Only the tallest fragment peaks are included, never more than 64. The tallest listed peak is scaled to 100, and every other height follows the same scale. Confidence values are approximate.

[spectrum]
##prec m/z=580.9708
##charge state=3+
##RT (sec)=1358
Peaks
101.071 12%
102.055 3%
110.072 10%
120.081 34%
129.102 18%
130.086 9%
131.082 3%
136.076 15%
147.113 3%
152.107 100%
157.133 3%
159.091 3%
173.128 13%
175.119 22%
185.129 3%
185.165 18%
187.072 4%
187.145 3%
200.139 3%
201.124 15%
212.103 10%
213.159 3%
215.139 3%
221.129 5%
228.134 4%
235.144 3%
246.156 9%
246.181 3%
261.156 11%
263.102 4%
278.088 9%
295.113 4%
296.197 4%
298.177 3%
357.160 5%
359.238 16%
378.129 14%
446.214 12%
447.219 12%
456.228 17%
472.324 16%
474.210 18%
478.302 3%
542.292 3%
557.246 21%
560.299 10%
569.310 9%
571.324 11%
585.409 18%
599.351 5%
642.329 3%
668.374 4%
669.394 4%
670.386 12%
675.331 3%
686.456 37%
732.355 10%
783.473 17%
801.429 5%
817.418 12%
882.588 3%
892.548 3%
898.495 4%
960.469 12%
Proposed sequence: VIC[+57.0215]K[+68.0262]VLNNGDLGENK, good, 90%
PTMs: carbamidomethylation on C3 and crotonylation on K4; Mass error: +1.7 ppm; Share of listed intensity explained: 17%; Cleavages seen: 9 of 14; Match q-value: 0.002; Organism: Escherichia coli
Ion assignments: [(185.165, "a2"), (129.102, "y1-H2O"), (447.219, "y4"), (261.156, "y2"), (732.355, "y7"), (560.299, "y5"), (569.310, "b4"), (130.086, "y1-NH3"), (668.374, "b5"), (213.159, "b2"), (147.113, "y1"), (102.055, "imm E"), (675.331, "y6"), (131.082, "y2++"), (542.292, "y5-H2O")]

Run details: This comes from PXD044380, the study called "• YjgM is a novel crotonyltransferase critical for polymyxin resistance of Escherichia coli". The origin of the sample is Escherichia coli. Digested with trypsin. Note that the data were acquired on Q Exactive with HCD fragmentation.